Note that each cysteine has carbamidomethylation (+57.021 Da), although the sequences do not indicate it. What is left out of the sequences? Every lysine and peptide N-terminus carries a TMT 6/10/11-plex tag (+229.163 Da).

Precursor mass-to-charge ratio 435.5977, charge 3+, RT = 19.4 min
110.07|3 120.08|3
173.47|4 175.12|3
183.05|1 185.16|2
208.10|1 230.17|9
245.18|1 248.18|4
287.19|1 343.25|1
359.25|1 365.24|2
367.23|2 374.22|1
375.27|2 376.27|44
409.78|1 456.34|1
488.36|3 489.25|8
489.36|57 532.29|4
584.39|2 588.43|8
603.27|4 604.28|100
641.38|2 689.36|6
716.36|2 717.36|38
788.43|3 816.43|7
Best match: GSDDLVIK [99%]
Mods: only the fixed ones
Calculated monoisotopic mass: 1303.7753 Da
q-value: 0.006
From protein: Actin-related protein 2 (CTHT_0041870, G0SAD3)
Taxon: Chaetomium thermophilum
Neutral mass: 1303.771 Da
Annotation:
* 376.27 = y1
* 489.36 = y2
* 245.18 = y2++
* 588.43 = y3
* 287.19 = b1
* 374.22 = b2
* 489.25 = b3
* 604.28 = b4
* 717.36 = b5
* 816.43 = b6
* 359.25 = y1-NH3
* 689.36 = a5
* 788.43 = a6
* 230.17 = tag ion

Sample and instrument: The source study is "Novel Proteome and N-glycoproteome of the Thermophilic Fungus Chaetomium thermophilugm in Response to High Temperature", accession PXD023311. Material from Thermochaetoides thermophila was analysed. The sample: strain: CGMCC 3.17990; material: mycelium; medium: CCM medium; time: 3 days growth; temperature: 30, 50 and 55 °C mixed in one TMT set; fraction: 12. The digest was prepared with trypsin. Acquisition details: instrument Q Exactive Plus, fragmentation HCD.